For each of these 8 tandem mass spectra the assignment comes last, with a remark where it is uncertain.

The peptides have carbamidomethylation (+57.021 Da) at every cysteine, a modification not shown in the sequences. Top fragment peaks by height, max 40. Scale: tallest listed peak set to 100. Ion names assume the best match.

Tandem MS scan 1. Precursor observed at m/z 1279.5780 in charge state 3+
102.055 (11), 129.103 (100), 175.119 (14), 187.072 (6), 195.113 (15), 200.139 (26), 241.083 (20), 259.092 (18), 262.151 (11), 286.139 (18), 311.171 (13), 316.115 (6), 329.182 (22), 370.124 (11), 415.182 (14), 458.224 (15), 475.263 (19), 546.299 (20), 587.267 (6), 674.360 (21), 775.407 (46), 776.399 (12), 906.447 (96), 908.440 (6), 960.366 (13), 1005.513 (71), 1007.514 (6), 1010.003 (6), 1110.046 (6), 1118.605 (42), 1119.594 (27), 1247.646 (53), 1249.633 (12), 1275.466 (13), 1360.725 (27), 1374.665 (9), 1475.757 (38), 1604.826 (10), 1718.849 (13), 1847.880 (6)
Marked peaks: 175.119 -> y1, 262.151 -> y2, 475.263 -> y4, 546.299 -> y5, 674.360 -> y6, 775.407 -> y7, 906.447 -> y8, 1005.513 -> y9, 1118.605 -> y10, 1247.646 -> y11, 1360.725 -> y12, 1475.757 -> y13, 200.139 -> b2, 329.182 -> b3, 458.224 -> b4, 587.267 -> b5, 311.171 -> b3-H2O, 187.072 -> int(EG), 241.083 -> int(EE-H2O), 259.092 -> int(EE), 286.139 -> int(VDA), 316.115 -> int(EGE), 415.182 -> int(GEEV), 102.055 -> imm E
Possible sequences:
- AKEEEEEDEGEEVDAEGIEDKDIELVMTQANVSR isolated at M+1 | 0.99
Calculated monoisotopic mass: 3834.7113 Da
Neutral mass: 3835.712 Da (M+1 peak)

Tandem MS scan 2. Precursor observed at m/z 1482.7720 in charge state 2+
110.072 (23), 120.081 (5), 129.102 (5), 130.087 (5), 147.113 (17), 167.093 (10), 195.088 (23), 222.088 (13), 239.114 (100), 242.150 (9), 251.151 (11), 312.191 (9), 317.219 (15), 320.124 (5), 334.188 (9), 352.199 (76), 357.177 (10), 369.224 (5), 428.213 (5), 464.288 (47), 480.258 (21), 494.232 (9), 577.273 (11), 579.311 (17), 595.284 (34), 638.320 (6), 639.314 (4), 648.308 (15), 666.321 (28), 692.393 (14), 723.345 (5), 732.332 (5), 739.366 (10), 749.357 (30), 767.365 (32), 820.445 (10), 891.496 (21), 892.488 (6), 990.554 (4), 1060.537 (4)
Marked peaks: 147.113 -> y1, 317.219 -> y3, 464.288 -> y4, 579.311 -> y5, 692.393 -> y6, 820.445 -> y7, 891.496 -> y8, 990.554 -> y9, 239.114 -> b2, 352.199 -> b3, 480.258 -> b4, 595.284 -> b5, 666.321 -> b6, 767.365 -> b7, 129.102 -> y1-H2O, 130.087 -> y1-NH3, 334.188 -> b3-H2O, 577.273 -> b5-H2O, 648.308 -> b6-H2O, 749.357 -> b7-H2O, 1060.537 -> b10-H2O, 242.150 -> int(LQ), 251.151 -> int(HL), 312.191 -> int(TPL), 320.124 -> int(DFG), 357.177 -> int(LQD), 428.213 -> int(LQDA), 110.072 -> imm H, 120.081 -> imm F
Possible sequences:
- THLQDATPLTLAQEFSGYVAQLDFGIK isolated at M+1 | 0.95
Calculated monoisotopic mass: 2962.5076 Da
Neutral mass: 2963.529 Da (M+1 peak)

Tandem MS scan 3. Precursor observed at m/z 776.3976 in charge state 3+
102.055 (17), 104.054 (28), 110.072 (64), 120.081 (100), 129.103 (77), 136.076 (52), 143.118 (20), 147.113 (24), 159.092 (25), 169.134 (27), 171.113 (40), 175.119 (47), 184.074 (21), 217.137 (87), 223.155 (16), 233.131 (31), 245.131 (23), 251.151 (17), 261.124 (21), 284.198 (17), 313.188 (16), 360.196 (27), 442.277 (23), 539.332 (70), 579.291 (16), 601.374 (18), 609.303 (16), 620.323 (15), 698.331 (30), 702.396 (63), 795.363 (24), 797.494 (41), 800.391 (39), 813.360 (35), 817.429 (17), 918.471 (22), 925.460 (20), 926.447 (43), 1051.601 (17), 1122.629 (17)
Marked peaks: 175.119 -> y1, 360.196 -> y4, 698.331 -> y8, 813.360 -> y9, 926.447 -> y10, 601.374 -> b5, 797.494 -> b7, 795.363 -> y9-H2O, 104.054 -> imm M, 110.072 -> imm H, 120.081 -> imm F, 136.076 -> imm Y
Possible sequences:
- KPYVLPVPFM(+15.99)NVLN(+0.98)GGSHAGGR | 0.90
Calculated monoisotopic mass: 2326.1892 Da
Neutral mass: 2326.171 Da

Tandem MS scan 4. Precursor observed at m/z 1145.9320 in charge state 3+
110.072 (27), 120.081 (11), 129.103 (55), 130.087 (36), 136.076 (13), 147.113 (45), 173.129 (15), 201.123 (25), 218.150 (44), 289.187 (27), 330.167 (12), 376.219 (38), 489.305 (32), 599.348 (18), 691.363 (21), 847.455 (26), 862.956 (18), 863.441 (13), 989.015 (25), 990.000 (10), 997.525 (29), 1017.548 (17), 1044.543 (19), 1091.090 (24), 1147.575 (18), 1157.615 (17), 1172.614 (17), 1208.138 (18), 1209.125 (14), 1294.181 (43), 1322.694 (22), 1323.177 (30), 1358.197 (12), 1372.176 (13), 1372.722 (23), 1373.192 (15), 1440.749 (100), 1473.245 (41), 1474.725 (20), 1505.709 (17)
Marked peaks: 147.113 -> y1, 218.150 -> y2, 289.187 -> y3, 376.219 -> y4, 489.305 -> y5, 691.363 -> y7, 847.455 -> y9, 997.525 -> y19^2, 201.123 -> b2, 330.167 -> b3, 599.348 -> b5, 1044.543 -> b9, 1157.615 -> b10, 1440.749 -> b13, 862.956 -> b15^2, 1017.548 -> b18^2, 1091.090 -> b19^2, 1172.614 -> b20^2, 1208.138 -> b21^2, 1294.181 -> b23^2, 1322.694 -> b24^2, 1473.245 -> b27^2, 129.103 -> y1-H2O, 130.087 -> y1-NH3, 989.015 -> y19-NH3^2, 173.129 -> a2, 120.081 -> imm F, 136.076 -> imm Y
Possible sequences:
- SLEIRPYANLPADQRPVLFYAGDGVSDLSAAK isolated at M+2 | 0.99
Calculated monoisotopic mass: 3432.7678 Da
Neutral mass: 3434.774 Da (M+2 peak)

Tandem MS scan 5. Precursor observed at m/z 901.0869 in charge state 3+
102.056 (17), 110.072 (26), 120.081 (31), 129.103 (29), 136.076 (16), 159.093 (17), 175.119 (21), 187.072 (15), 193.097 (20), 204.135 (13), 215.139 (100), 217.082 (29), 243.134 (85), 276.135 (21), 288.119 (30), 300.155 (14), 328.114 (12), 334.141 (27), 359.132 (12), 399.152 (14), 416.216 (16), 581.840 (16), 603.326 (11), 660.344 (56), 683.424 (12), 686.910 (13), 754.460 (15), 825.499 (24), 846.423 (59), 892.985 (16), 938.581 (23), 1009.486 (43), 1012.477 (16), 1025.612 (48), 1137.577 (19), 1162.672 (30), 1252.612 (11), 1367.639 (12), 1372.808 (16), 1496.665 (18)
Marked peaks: 175.119 -> y1, 603.326 -> y5, 660.344 -> y6, 846.423 -> y7, 1009.486 -> y8, 1137.577 -> y9, 1252.612 -> y10, 1367.639 -> y11, 1496.665 -> y12, 1012.477 -> y17^2, 243.134 -> b2, 215.139 -> a2, 187.072 -> int(DA), 217.082 -> int(TD), 276.135 -> int(AFG), 288.119 -> int(TDA), 300.155 -> int(GEI), 334.141 -> int(DAF), 102.056 -> imm E, 120.081 -> imm F, 136.076 -> imm Y, 159.093 -> imm W
Possible sequences:
- IETDAFGEIEVEDDKYWGAQTQR isolated at M+1 | 0.99
Calculated monoisotopic mass: 2699.2351 Da
Neutral mass: 2700.239 Da (M+1 peak)

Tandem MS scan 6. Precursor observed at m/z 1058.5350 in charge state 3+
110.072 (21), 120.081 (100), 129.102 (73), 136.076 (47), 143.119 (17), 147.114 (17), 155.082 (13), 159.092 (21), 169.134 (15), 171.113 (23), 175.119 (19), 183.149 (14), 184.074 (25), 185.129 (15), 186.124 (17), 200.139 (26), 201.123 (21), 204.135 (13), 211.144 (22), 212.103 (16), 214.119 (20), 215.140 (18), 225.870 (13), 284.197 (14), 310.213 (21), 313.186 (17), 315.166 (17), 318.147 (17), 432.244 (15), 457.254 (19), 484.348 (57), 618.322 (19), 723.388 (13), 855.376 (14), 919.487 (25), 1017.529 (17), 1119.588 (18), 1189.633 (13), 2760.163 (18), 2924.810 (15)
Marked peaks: 147.114 -> y1, 204.135 -> y2, 432.244 -> y4, 618.322 -> y5, 919.487 -> y8, 1119.588 -> y10, 171.113 -> b2, 284.197 -> b3, 129.102 -> y1-H2O, 186.124 -> y2-H2O, 143.119 -> a2, 120.081 -> imm F, 159.092 -> imm W
Possible sequences:
- GLLSMANAGKDTN(+0.98)GSQFFITTVITSWLDGK | 0.55
- GLLSMANAGKDTNGSQFFITTVITSWLDGK isolated at M+1 | 0.25
- GLLSMAN(+0.98)AGKDTNGSQFFITTVITSWLDGK | 0.10
Neutral mass: 3172.583 Da

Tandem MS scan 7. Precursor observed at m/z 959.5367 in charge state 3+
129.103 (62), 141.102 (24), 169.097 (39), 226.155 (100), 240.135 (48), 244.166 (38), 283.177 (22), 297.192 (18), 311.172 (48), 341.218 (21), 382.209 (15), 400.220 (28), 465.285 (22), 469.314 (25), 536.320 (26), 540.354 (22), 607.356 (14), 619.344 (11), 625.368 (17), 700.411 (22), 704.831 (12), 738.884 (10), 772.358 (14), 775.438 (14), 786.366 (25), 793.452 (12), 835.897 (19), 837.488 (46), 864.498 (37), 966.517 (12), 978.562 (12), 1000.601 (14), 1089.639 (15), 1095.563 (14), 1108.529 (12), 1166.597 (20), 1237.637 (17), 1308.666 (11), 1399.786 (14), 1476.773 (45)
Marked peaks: 244.166 -> y2, 469.314 -> y4, 540.354 -> y5, 837.488 -> y8, 966.517 -> y9, 1095.563 -> y10, 1166.597 -> y11, 1237.637 -> y12, 1308.666 -> y13, 1476.773 -> y15, 738.884 -> y15^2, 400.220 -> b4, 625.368 -> b6, 793.452 -> b8, 864.498 -> b9, 1089.639 -> b11, 1399.786 -> b15, 700.411 -> b15^2, 129.103 -> y1-H2O, 226.155 -> y2-H2O, 311.172 -> b3-H2O, 382.209 -> b4-H2O, 240.135 -> b5-H2O^2, 607.356 -> b6-H2O, 775.438 -> b8-H2O, 536.320 -> b11-H2O^2, 141.102 -> int(AP-CO), 169.097 -> int(AP), 297.192 -> int(APK), 465.285 -> int(PKPAA)
Possible sequences:
- KAEAPKPAAPKPAAAPAAAAEEPAEAPKPK isolated at M+1 | 0.99
Calculated monoisotopic mass: 2874.5603 Da
Neutral mass: 2875.588 Da (M+1 peak)

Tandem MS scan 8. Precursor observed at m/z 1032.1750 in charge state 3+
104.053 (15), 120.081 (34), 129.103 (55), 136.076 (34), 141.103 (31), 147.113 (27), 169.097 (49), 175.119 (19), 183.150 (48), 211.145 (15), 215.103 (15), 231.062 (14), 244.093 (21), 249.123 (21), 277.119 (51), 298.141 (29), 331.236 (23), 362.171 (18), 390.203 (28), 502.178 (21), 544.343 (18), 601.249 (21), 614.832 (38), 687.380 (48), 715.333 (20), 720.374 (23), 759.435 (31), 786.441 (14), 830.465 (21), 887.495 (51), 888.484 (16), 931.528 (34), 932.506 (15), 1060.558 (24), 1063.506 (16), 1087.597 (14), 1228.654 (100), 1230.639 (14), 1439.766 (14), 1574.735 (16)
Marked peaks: 147.113 -> y1, 331.236 -> y3, 544.343 -> y5, 759.435 -> y7, 830.465 -> y8, 931.528 -> y9, 1060.558 -> y10, 1228.654 -> y12, 614.832 -> y12^2, 720.374 -> b6, 1063.506 -> b9, 129.103 -> y1-H2O, 298.141 -> int(PAE), 362.171 -> int(VDF), 104.053 -> imm M, 120.081 -> imm F, 136.076 -> imm Y
Possible sequences:
- MKVDFVDVEYADDQPLPAETASQNVALK isolated at M+1 | 0.85
Calculated monoisotopic mass: 3092.5012 Da
Neutral mass: 3093.503 Da (M+1 peak)

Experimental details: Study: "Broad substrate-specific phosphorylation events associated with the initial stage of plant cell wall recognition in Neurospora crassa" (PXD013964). The sample comes from Neurospora crassa. Sample conditions: strain: FGSC 2489; genotype: wild type; medium: Vogel's salts, pre-grown on 2% sucrose; treatment: D-galacturonic acid + L-rhamnose; dose: 1 mM each; time: 2 minute. Protease used: trypsin. Instrument used: Q Exactive.